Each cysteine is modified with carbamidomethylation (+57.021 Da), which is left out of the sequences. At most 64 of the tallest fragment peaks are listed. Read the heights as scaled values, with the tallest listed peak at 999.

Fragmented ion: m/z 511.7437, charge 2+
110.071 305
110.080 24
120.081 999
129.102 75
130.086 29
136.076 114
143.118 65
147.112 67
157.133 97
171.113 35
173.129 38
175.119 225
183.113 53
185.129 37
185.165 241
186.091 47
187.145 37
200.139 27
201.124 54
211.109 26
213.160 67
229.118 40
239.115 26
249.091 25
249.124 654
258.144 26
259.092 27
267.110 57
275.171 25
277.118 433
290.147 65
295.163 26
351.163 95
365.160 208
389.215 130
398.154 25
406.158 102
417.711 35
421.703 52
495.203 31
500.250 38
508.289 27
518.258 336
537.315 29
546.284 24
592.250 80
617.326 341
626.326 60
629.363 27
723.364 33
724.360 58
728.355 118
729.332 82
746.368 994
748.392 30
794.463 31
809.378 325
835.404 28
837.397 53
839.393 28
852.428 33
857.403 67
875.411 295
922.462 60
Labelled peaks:
- y1, 175.119
- y2, 290.147
- y3, 389.215
- y4, 518.258
- y5, 617.326
- y6, 746.368
- y7, 875.411
- b2, 277.118
- b3, 406.158
- y4-H2O, 500.250
- y6-H2O, 728.355
- y7-H2O, 857.403
- a2, 249.124
- int. EV-CO, 201.124
- int. EV-H2O, 211.109
- int. EV, 229.118
- int. EE, 259.092
- F immonium, 120.081
Assignment: FEEVEVDR - 0.99
PTMs: none | Elemental formula: C44H67N11O17 | Calculated mass: 1021.4716 Da | Mass error: +1.2 ppm | Bond coverage: 7 of 7 | Taxon: Scophthalmus maximus | Observed mass: 1021.473 Da

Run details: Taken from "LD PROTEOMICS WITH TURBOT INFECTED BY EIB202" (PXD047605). The sample was obtained from Scophthalmus maximus. The sample: material: liver lipid droplets; time: 48 hours post-injection; treatment: PBS injection (control). Protein digestion was performed with trypsin. The mass spectrometer used was Q Exactive HF, with HCD as the fragmentation method.